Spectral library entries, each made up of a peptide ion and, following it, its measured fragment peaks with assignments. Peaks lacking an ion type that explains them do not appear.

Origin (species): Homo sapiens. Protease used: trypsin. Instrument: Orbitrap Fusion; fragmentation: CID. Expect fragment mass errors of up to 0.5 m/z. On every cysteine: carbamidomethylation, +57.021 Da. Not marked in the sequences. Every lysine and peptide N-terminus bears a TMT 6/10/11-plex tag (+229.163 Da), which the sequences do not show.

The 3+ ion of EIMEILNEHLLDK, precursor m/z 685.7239
376.24 : 472 (y1)
377.27 : 112 (y1 isotope)
427.85 : 222 (y5^2)
491.23 : 511 (y2)
603.21 : 103 (b3)
604.36 : 999 (y3)
605.36 : 363 (y3 isotope)
662.51 : 183 (y9^2)
669.77 : 489 (b9^2)
700.42 : 174 (y4-17)
717.41 : 476 (y4)
718.44 : 183 (y4 isotope)
726.44 : 728 (b10^2)
732.31 : 160 (b4)
783.07 : 452 (b11^2)
840.67 : 360 (b12^2)
845.38 : 168 (b5)
846.44 : 113 (b5 isotope)
854.52 : 124 (y5)
958.54 : 178 (b6)
959.45 : 122 (b6 isotope)
1201.55 : 201 (b8)
1202.60 : 126 (b8 isotope)
Assignment confidence: very high

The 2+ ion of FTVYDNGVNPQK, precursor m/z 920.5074
376.22 : 320 (y1)
577.29 : 245 (b3)
601.31 : 925 (y3)
715.40 : 462 (y4)
855.43 : 941 (b5)
911.72 : 490 (parent-18^2)
985.48 : 999 (y7)
1100.54 : 278 (y8)
1125.54 : 518 (b8)
1239.56 : 747 (b9)
1263.59 : 532 (y9)
1464.68 : 213 (b11)
Assignment confidence: very high

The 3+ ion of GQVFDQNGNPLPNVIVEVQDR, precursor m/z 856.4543
418.16 : 111 (y3)
514.19 : 118 (b3)
517.22 : 235 (y4)
584.99 : 520 (y10^2)
595.43 : 321 (b9^2)
643.64 : 169 (b10^2)
646.29 : 300 (y5)
647.27 : 122 (y5 isotope)
661.31 : 184 (b4)
690.07 : 909 (y12^2)
700.57 : 282 (b11^2)
745.33 : 222 (y6)
746.46 : 130 (y6 isotope)
776.23 : 211 (b5)
912.27 : 423 (b15^2)
961.81 : 269 (b16^2)
1026.46 : 162 (b17^2)
1075.71 : 174 (b18^2)
1168.55 : 999 (y10)
1169.56 : 676 (y10 isotope)
1189.52 : 754 (b9)
1190.49 : 483 (b9 isotope)
1378.75 : 284 (y12)
1382.65 : 102 (b11-17)
1399.66 : 418 (b11)
1400.65 : 277 (b11 isotope)
Assignment confidence: very high